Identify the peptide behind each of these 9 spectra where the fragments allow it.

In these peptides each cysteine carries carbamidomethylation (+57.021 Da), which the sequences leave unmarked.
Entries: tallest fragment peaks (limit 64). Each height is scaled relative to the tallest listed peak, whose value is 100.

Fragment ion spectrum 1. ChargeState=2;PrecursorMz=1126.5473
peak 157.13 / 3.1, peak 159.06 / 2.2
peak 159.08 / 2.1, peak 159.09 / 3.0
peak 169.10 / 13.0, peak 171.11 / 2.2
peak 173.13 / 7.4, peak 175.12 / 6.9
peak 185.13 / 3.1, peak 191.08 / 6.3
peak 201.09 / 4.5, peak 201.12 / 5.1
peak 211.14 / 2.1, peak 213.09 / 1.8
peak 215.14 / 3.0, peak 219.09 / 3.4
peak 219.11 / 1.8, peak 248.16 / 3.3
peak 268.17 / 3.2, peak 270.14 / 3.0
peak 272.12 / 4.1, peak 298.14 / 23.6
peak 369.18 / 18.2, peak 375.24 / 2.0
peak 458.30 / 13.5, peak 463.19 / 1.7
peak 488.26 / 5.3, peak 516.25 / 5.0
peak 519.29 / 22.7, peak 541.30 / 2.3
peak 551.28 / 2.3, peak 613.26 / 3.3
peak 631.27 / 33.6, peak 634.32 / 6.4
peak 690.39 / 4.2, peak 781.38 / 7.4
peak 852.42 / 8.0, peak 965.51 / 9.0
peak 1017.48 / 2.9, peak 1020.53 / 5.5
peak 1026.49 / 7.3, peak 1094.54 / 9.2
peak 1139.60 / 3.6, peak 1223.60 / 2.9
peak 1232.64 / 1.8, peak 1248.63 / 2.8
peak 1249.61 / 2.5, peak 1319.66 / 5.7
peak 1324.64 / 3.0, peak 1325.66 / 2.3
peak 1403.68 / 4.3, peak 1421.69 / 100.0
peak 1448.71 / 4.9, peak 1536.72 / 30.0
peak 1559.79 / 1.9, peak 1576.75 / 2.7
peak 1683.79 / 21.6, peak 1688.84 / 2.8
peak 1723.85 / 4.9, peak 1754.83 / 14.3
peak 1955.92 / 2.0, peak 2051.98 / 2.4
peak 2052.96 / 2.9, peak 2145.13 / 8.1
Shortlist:
#1 AIGTDAFQEADICGITMPITK | high
Peaks accounted for: 458.30 (y4), 1319.66 (y12), 1020.53 (y9), 1723.85 (y15), 1448.71 (y13), 690.39 (y6), 248.16 (y2), 185.13 (b2), 157.13 (a2), 1248.63 (y11), 1576.75 (y14)

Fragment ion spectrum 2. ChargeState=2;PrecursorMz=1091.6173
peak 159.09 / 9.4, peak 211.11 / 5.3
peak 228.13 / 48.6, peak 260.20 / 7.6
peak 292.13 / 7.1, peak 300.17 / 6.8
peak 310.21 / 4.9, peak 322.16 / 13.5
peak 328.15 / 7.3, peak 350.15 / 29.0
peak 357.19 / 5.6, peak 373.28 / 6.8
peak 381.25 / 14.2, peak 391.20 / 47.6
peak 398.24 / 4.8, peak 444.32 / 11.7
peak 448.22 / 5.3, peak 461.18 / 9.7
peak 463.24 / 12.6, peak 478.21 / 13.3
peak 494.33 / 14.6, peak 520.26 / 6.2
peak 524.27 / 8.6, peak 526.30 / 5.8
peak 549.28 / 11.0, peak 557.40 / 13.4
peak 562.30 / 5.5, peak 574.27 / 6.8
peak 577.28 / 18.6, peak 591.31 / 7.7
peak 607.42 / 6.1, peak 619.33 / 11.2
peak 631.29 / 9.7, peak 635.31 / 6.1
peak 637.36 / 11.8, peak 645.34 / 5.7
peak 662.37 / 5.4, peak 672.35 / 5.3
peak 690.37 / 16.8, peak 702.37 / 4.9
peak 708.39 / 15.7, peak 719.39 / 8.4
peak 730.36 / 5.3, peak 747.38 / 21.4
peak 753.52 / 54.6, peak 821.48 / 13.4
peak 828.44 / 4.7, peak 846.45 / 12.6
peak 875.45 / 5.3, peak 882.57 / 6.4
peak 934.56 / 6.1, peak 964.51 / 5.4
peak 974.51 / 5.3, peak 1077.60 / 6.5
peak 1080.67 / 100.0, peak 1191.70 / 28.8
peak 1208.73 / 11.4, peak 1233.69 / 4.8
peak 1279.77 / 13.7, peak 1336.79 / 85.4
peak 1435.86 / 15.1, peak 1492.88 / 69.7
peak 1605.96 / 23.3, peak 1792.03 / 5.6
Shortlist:
#1 VQYWLGVGAQPTEPVLAILK | very high
Peaks accounted for: 1080.67 (y10), 1336.79 (y13), 1492.88 (y15), 753.52 (y7), 228.13 (b2), 391.20 (b3), 350.15 (internal YW), 1191.70 (y11-NH3), 1605.96 (y16), 747.38 (b6), 577.28 (b4), 690.37 (b5), 1435.86 (y14), 494.33 (internal PVLAI), 381.25 (internal PVLA), 1279.77 (y12), 322.16 (internal YW-CO), 557.40 (y5), 478.21 (internal QYW), 463.24 (internal YWL), 846.45 (b7), 637.36 (internal PTEPVL), 444.32 (y4), 1208.73 (y11), 549.28 (a4), 159.09 (imm(W)), 524.27 (internal PTEPV), 719.39 (a6), 260.20 (y2), 328.15 (internal PTE), 292.13 (internal QY), 373.28 (y3), 300.17 (internal WL), 882.57 (y8), 520.26 (internal YWLG), 607.42 (internal PVLAIL), 1792.03 (y17), 357.19 (internal WLG), 662.37 (a5), 974.51 (b9), 672.35 (b5-H2O), 211.11 (b2-NH3), 730.36 (b6-NH3), 310.21 (internal PVL), 828.44 (b7-H2O)

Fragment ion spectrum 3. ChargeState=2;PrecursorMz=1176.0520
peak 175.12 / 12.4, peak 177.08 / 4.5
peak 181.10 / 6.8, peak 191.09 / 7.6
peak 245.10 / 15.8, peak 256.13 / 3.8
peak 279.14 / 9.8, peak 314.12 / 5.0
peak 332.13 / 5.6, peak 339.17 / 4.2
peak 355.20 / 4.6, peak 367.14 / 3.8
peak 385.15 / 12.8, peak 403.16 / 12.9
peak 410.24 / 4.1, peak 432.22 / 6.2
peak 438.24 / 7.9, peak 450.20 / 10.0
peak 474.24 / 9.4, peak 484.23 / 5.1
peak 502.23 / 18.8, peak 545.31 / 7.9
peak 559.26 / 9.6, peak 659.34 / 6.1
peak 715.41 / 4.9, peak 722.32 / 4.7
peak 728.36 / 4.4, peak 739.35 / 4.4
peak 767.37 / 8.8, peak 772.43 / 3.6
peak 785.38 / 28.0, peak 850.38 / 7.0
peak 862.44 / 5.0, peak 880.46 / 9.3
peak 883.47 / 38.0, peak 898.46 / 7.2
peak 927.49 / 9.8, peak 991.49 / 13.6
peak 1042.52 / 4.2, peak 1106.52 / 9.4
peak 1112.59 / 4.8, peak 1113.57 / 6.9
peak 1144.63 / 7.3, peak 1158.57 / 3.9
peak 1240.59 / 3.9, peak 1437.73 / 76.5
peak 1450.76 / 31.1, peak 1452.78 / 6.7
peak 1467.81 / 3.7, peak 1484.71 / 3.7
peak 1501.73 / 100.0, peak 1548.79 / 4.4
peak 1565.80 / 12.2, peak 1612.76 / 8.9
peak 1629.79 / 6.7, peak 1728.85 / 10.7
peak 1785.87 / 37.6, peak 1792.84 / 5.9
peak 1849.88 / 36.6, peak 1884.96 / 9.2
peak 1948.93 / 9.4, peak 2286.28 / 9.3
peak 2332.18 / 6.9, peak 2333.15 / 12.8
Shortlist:
#1 M[Oxidation]PSAVGYQPNLADEM[Oxidation]GLLQER | very high
Peaks accounted for: 1501.73 (y13), 1437.73 (y13-CH4SO), 1785.87 (y16-CH4SO), 1849.88 (y16), 502.23 (b5), 245.10 (b2), 991.49 (y8), 403.16 (b4), 385.15 (b4-H2O), 175.12 (y1), 1565.80 (y14-CH4SO), 927.49 (y8-CH4SO), 559.26 (b6), 474.24 (a5), 1948.93 (y17), 1106.52 (y9), 1884.96 (y17-CH4SO), 1612.76 (y14-NH3), 545.31 (y4), 438.24 (b5-CH4SO), 850.38 (b8), 181.10 (b2-CH4SO), 1629.79 (y14), 432.22 (y3), 1792.84 (y15), 332.13 (b3), 484.23 (b5-H2O), 862.44 (y7), 314.12 (b3-H2O), 715.41 (y6), 722.32 (b7), 355.20 (internal PSAV), 339.17 (b4-CH4SO), 1042.52 (y9-CH4SO), 256.13 (internal PSA), 1484.71 (y13-NH3)

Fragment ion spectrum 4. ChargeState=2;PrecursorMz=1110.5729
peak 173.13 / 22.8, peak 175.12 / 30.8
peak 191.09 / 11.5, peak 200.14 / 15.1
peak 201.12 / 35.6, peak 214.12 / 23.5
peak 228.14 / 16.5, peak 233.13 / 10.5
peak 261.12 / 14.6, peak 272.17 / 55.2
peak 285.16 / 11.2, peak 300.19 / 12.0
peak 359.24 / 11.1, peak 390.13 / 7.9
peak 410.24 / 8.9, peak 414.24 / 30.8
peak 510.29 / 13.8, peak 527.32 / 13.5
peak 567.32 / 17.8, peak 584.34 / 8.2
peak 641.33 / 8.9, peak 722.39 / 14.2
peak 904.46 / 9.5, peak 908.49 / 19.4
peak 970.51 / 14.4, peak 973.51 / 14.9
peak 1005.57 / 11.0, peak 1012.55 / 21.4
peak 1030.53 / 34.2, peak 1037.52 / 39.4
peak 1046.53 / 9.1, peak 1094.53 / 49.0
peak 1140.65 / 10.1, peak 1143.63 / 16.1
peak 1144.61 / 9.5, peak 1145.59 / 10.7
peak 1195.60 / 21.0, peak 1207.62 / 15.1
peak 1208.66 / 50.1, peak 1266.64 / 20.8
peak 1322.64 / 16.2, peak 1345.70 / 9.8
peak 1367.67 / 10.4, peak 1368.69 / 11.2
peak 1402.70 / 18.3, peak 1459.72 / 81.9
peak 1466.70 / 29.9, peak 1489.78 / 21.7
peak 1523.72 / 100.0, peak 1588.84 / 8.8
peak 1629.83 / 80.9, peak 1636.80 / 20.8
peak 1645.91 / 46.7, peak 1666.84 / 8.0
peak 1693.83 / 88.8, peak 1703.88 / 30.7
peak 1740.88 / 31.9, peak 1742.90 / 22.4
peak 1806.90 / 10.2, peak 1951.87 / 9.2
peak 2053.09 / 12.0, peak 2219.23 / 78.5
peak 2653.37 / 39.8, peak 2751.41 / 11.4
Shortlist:
#1 TVVNIGIGGSDLGPAM[Oxidation]AYEALR | very high
Peaks accounted for: 1523.72 (y15), 1693.83 (y17), 1459.72 (y15-CH4SO), 1629.83 (y17-CH4SO), 1094.53 (y10), 1037.52 (y9), 201.12 (b2), 1030.53 (y10-CH4SO), 175.12 (y1), 414.24 (b4), 1466.70 (y14), 173.13 (a2), 1742.90 (y18-CH4SO), 1636.80 (y16), 1402.70 (y14-CH4SO), 567.32 (b6-NH3), 228.14 (internal GIG), 1322.64 (y12), 1143.63 (y11-CH4SO), 1207.62 (y11), 973.51 (y9-CH4SO), 722.39 (y6), 510.29 (b5-NH3), 527.32 (b5), 300.19 (b3), 285.16 (internal NIG), 359.24 (y3), 1806.90 (y18), 584.34 (b6)

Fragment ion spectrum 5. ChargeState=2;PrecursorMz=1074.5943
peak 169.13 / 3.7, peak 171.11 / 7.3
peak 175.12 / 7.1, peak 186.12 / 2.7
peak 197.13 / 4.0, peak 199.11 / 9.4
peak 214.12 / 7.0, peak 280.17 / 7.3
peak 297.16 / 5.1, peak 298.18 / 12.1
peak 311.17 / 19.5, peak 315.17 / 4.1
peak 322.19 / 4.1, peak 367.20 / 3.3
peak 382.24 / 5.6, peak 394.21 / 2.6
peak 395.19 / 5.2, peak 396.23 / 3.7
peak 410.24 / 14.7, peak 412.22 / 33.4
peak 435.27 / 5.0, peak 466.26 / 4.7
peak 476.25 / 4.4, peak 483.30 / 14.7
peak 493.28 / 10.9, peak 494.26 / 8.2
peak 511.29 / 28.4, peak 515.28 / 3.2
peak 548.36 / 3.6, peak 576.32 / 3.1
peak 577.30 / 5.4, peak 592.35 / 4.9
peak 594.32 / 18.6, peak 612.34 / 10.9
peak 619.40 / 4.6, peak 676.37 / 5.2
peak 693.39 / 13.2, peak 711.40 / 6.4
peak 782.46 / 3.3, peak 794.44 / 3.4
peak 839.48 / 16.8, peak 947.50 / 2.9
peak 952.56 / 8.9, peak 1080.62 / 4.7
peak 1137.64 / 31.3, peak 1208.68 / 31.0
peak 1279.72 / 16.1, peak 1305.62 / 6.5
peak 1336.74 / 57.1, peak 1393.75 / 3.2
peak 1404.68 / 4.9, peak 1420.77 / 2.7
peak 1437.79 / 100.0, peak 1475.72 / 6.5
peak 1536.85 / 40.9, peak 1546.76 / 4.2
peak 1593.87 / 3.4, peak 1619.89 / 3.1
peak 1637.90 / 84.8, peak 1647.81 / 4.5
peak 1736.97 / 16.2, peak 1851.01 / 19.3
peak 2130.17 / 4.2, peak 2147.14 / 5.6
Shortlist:
#1 TPVNVTVTGAAGQIGYALLFR | very high
Peaks accounted for: 1437.79 (y14), 1637.90 (y16), 1336.74 (y13), 1536.85 (y15), 412.22 (b4), 1137.64 (y10), 1208.68 (y11), 511.29 (b5), 311.17 (internal PVN), 1851.01 (y18), 594.32 (b6-H2O), 839.48 (y7), 1736.97 (y17), 1279.72 (y12), 410.24 (internal PVNV), 483.30 (a5), 693.39 (b7-H2O), 298.18 (b3), 493.28 (b5-H2O), 612.34 (b6), 199.11 (b2), 952.56 (y8), 494.26 (b5-NH3), 280.17 (b3-H2O), 171.11 (a2), 175.12 (y1), 214.12 (internal VN), 711.40 (b7), 395.19 (b4-NH3), 297.16 (internal NVT-H2O), 435.27 (y3), 1080.62 (y9), 619.40 (y5), 322.19 (y2), 315.17 (internal NVT), 197.13 (internal PV), 169.13 (internal PV-CO), 548.36 (y4), 794.44 (b8-H2O), 782.46 (y6), 1619.89 (y16-H2O), 186.12 (internal VN-CO), 1420.77 (y14-NH3), 394.21 (b4-H2O)

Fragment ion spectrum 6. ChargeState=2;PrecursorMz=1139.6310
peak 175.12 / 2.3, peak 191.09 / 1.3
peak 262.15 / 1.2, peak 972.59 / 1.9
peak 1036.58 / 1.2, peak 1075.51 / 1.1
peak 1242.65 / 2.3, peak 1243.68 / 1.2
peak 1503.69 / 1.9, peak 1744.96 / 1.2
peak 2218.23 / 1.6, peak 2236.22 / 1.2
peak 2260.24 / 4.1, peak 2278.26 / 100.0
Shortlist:
#1 HAGLRPVVVHGGGPQISAQLER | low
#2 ELRYGPRPLPRPHRHPGSR | very low
Another sequence also explains some of the peaks.
Peaks accounted for under the best match: 2278.26 (prec), 175.12 (y1)

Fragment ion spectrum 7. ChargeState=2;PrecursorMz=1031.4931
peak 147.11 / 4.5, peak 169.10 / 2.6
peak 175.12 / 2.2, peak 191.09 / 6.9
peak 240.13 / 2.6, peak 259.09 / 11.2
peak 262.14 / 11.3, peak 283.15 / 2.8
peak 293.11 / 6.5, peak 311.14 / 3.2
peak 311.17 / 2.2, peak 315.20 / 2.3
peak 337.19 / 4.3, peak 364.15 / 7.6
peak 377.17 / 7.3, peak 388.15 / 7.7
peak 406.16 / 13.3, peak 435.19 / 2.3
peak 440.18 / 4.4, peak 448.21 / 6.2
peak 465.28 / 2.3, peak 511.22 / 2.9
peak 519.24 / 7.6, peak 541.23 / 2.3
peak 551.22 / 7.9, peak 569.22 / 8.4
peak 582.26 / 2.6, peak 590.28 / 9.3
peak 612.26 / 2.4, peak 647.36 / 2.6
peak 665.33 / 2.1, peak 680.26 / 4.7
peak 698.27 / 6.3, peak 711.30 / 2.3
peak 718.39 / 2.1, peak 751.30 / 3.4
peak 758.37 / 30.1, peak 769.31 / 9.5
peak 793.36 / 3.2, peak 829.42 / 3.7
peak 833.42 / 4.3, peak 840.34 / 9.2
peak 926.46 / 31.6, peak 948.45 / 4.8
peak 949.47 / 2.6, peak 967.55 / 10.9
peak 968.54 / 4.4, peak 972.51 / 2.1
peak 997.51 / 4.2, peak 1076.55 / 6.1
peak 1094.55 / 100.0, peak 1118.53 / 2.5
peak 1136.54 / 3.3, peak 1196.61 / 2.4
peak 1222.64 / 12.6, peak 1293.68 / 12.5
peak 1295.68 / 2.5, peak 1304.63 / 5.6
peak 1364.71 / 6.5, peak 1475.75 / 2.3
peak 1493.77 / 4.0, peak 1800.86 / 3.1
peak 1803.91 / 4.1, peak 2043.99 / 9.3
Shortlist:
#1 EEFYEAAKPAPAPAAAADDK | very high
Peaks accounted for: 1094.55 (y12), 926.46 (y10), 758.37 (y8), 406.16 (b3), 1222.64 (y13), 1293.68 (y14), 262.14 (y2), 259.09 (b2), 769.31 (b6), 590.28 (y6), 840.34 (b7), 569.22 (b4), 551.22 (b4-H2O), 388.15 (b3-H2O), 519.24 (y5), 364.15 (internal YEA), 377.17 (y3), 1364.71 (y15), 293.11 (internal YE), 698.27 (b5), 448.21 (y4), 1076.55 (y12-H2O), 1304.63 (b12), 680.26 (b5-H2O), 147.11 (y1), 440.18 (internal EFY), 337.19 (internal PAPA), 997.51 (y11), 1803.91 (y18), 1493.77 (y16), 829.42 (y9), 751.30 (b6-H2O), 1136.54 (b10), 311.14 (internal FY), 1800.86 (b18), 511.22 (internal FYEA), 283.15 (internal FY-CO), 240.13 (internal APA), 169.10 (internal PA), 1118.53 (b10-H2O), 1475.75 (y16-H2O), 541.23 (a4), 435.19 (internal YEAA), 311.17 (internal APAA)

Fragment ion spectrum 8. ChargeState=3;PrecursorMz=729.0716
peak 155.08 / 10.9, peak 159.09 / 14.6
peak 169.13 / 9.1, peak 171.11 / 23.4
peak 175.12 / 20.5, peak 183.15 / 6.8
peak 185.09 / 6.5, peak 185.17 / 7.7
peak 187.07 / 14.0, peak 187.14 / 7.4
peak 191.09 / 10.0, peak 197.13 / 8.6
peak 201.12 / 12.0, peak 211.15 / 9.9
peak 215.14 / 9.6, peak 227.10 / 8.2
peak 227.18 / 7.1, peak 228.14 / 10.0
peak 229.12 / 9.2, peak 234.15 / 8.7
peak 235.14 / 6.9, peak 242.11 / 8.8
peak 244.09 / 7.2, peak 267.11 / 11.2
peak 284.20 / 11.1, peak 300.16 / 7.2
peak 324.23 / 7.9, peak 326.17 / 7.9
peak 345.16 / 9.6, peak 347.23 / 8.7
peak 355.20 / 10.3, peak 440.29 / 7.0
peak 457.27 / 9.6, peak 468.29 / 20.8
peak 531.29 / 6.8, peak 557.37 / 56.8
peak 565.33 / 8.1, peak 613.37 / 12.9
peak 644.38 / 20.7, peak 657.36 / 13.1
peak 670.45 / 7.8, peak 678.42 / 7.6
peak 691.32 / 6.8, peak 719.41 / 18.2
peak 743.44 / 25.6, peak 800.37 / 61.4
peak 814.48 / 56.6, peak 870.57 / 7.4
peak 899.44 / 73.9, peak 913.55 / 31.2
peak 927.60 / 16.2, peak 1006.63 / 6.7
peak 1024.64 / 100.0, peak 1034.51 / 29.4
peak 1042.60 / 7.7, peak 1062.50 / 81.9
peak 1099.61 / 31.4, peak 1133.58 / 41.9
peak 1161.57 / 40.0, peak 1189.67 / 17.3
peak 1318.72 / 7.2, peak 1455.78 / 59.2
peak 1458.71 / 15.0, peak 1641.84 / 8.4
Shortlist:
#1 VRDWNEVYVPGSLLPIISK | very high
Peaks accounted for: 1024.64 (y10), 1062.50 (b8), 899.44 (b7), 800.37 (b6), 557.37 (y5), 1133.58 (a9), 1161.57 (b9), 1034.51 (a8), 468.29 (internal PGSLL), 927.60 (y9), 159.09 (imm(W)), 355.20 (internal PGSL), 242.11 (internal PGS), 347.23 (y3), 234.15 (y2), 565.33 (internal PGSLLP), 324.23 (internal LLP), 670.45 (y6), 870.57 (y8), 1006.63 (y10-H2O)

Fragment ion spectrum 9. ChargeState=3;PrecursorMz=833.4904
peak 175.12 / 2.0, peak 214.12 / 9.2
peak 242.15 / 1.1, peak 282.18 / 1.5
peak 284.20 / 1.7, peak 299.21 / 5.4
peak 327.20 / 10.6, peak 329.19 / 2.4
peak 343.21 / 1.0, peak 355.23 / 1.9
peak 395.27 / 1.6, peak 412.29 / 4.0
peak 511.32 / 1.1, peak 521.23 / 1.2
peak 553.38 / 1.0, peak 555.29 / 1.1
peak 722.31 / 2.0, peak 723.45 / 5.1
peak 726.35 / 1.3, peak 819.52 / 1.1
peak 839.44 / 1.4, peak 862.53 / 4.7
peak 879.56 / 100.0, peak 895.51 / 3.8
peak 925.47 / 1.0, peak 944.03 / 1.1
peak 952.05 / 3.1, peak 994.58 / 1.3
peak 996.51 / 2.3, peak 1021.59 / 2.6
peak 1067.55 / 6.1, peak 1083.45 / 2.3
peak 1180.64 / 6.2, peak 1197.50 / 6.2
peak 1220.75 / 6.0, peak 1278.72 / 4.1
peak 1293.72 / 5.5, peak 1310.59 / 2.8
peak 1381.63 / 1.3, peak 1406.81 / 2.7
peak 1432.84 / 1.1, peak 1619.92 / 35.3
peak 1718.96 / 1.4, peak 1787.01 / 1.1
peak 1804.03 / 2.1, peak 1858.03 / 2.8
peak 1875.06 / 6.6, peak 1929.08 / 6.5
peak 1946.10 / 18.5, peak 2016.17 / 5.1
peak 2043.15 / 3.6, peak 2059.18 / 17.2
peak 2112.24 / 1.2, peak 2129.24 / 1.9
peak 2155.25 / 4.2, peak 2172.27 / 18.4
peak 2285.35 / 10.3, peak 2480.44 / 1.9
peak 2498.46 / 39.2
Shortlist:
#1 GGVILIAATNRPDILDPALLRPGR | very high
Peaks accounted for: 879.56 (y8), 2498.46 (prec), 1619.92 (b16), 1946.10 (y18), 2172.27 (y20), 2059.18 (y19), 327.20 (b4), 2285.35 (y21), 214.12 (b3), 1875.06 (y17), 1929.08 (y18-NH3), 1220.75 (y11), 299.21 (a4), 862.53 (y8-NH3), 2155.25 (y20-NH3), 1278.72 (b13), 1858.03 (y17-NH3), 1021.59 (y19-NH3++), 329.19 (y3), 1804.03 (y16), 175.12 (y1), 395.27 (internal PALL), 282.18 (internal PAL), 994.58 (y9), 1432.84 (y13), 1787.01 (y16-NH3), 553.38 (b6)

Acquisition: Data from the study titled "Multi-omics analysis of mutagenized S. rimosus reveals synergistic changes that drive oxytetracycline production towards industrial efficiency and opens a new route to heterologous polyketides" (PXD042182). Sampled organism(s): Streptomyces rimosus subsp. rimosus. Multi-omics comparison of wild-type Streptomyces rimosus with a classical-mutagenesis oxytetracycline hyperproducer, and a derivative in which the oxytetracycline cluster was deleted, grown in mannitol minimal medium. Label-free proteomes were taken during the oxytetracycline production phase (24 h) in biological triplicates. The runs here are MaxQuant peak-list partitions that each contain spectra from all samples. Peptides were produced with trypsin as the protease. The instrument in this experiment was Q Exactive HF. Where isotope peaks gave a fragment's charge, it was converted to its singly charged m/z.